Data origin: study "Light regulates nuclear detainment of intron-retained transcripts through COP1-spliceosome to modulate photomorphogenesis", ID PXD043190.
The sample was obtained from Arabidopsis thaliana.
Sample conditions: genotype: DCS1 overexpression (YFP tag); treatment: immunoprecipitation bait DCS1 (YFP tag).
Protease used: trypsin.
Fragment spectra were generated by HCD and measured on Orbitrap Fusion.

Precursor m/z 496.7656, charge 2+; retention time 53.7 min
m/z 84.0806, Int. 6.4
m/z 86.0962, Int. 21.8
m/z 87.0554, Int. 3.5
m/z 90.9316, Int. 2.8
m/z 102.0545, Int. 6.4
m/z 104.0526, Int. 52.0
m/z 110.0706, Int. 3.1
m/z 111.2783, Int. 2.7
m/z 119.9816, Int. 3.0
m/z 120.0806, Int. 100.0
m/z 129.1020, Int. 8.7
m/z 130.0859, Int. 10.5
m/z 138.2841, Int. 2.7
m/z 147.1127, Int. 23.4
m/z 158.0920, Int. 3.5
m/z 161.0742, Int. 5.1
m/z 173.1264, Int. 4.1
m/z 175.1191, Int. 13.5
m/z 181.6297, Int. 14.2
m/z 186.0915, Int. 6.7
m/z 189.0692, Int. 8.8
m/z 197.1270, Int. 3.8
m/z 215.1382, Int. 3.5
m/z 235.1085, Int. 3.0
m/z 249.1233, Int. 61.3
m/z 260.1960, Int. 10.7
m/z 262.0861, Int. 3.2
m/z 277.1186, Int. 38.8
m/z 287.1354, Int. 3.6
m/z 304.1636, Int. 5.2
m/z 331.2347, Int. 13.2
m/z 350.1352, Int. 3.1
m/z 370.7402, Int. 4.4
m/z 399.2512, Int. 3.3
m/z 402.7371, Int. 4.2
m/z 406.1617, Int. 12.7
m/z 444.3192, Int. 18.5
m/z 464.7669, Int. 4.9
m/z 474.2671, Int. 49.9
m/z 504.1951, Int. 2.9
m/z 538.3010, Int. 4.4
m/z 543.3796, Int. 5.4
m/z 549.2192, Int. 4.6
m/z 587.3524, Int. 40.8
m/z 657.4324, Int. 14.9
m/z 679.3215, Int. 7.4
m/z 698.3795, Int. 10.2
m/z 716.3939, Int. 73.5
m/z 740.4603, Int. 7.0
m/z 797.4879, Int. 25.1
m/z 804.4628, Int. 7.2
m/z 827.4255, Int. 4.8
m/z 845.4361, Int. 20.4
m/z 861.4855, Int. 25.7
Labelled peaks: 147.1127 (y1+ +K), 260.1960 (y2+ +L), 331.2347 (y3+ +A), 444.3192 (y4+ +L), 543.3796 (y5+ +V), 657.4324 (y6+ +N), 804.4628 (y7+ +M(ox)), 402.7371 (y7++), 861.4855 (y8+ +G), 189.0692 (b2+ +MG), 549.2192 (b5+ +M(ox)NV), 129.1020 (y1-H2O+), 130.0859 (y1-NH3+), 797.4879 (y8-CH4SO+), 161.0742 (a2+), 464.7669 (precursor-CH4SO++), 84.0806 (immonium K-NH3), 86.0962 (immonium L/I), 87.0554 (immonium N), 104.0526 (immonium M)
Sequence: MGM(ox)NVLALK
ID confidence: 99%
Competing matches: none found
Modifications: oxidation on M3 | Formula: C42H77N11O12S2 | Calculated mass: 991.5195 Da | Observed mass: 991.517 Da | Order not fixed by the main ion series: none